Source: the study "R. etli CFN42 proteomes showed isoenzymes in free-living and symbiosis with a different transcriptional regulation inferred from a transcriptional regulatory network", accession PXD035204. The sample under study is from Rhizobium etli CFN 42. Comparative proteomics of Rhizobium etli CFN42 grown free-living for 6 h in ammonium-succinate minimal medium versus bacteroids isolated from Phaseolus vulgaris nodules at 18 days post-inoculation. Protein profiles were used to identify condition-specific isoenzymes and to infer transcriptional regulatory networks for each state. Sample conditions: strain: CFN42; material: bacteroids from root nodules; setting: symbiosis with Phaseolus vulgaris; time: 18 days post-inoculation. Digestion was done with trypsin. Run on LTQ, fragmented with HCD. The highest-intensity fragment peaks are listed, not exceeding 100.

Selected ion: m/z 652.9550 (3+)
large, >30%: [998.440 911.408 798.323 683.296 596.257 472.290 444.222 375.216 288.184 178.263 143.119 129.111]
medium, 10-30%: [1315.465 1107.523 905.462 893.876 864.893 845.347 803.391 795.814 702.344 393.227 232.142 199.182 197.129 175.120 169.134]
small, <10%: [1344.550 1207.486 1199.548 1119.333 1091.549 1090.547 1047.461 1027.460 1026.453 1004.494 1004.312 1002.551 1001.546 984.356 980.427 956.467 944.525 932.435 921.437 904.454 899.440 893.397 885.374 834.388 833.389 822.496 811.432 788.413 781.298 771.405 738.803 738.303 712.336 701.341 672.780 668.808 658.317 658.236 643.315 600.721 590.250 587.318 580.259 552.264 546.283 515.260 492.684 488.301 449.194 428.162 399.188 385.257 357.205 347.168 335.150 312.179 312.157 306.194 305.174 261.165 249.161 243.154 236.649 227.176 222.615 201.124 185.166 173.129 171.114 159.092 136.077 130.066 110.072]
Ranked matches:
1. GLPVDMHC[Carbamidomethyl]DETDDPLSR: 99%
PTMs: carbamidomethylation on C8; Elemental formula: C79H125N23O31S2; Mass error: +4.0 ppm; Bond coverage: 13 of 16; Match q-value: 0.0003; Protein's organism: Rhizobium etli; Precursor neutral mass: 1955.843 Da
Identified fragments: {"y4": 472.29, "y15+++": 596.26, "a2": 143.12, "y15++": 893.88, "y13++": 795.81, "y1": 175.12, "y14++": 845.35, "y6": 702.34, "y7": 803.39, "y5": 587.32, "y9": 1047.46, "y10": 1207.49, "b2": 171.11, "int. PVD": 312.16, "y11++": 672.78, "y8": 932.44, "imm H": 110.07, "int. PVDMH": 580.26, "y4++": 236.65, "y12++ M+1": 738.80, "y12++": 738.30, "y11": 1344.55}